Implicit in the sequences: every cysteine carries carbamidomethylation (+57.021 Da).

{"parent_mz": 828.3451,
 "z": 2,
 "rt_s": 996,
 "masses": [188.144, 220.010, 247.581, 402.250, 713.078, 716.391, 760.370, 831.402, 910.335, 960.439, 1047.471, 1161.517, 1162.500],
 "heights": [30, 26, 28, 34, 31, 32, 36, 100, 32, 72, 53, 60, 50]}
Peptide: SDYENSEANEDNIR, 90%
Modifications: none | Elemental formula: C65H98N20O31 | Calculated monoisotopic mass: 1654.6707 Da | Intensity explained: 61% | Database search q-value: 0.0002 | Order taken from the database: S1-E4, N9-D11, N12-R14
Identified fragments:
- 402.250: y3
- 760.370: y6
- 831.402: y7
- 960.439: y8
- 1047.471: y9
- 1161.517: y10

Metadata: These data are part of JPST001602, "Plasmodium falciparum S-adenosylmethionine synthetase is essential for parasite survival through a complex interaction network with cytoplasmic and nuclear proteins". Sample details: organism: Plasmodium falciparum; strain: NF54; extract: streptavidin pull-down of biotinylated proteins; method: nanoLC-MS/MS Orbitrap Exploris 480 DDA positive mode. The digest was prepared with trypsin. Fragmentation mode: HCD.